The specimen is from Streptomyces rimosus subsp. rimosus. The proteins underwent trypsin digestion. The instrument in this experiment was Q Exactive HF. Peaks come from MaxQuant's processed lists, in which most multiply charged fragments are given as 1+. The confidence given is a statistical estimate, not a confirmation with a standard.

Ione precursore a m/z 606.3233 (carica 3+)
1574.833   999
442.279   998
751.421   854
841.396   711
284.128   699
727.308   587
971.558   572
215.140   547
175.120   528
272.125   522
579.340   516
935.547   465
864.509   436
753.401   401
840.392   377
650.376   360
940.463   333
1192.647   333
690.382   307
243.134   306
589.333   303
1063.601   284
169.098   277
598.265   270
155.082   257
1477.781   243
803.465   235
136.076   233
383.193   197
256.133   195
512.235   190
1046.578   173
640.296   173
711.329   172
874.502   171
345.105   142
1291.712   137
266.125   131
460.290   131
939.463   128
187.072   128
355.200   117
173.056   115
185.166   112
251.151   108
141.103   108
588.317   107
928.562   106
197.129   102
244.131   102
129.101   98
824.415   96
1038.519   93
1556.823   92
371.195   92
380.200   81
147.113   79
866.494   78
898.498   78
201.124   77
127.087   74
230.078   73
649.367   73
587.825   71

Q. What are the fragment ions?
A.
- y(1), 175.120
- y(4), 442.279
- y(5), 579.340
- y(6), 650.376
- y(7), 751.421
- y(8), 864.509
- y(9), 935.547
- y(10), 1063.601
- y(11), 1192.647
- y(12), 1291.712
- y(14), 1477.781
- y(15), 1574.833
- b(2), 243.134
- y(10)-NH3, 1046.578
- y(11)-H2O++, 587.825
- y(11)-NH3++, 588.317
- y(15)-H2O, 1556.823
- a(2), 215.140
- int. PG-CO, 127.087
- int. PA-CO, 141.103
- int. PG, 155.082
- int. PA, 169.098
- int. GE, 187.072
- int. EPG, 284.128
- int. PGEV, 383.193
- int. PGEVE, 512.235
- int. PGEVEQ, 640.296

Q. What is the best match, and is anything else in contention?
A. IEPGEVEQALTAHPAVR
Certainty: 0.99
Runners-up: none in contention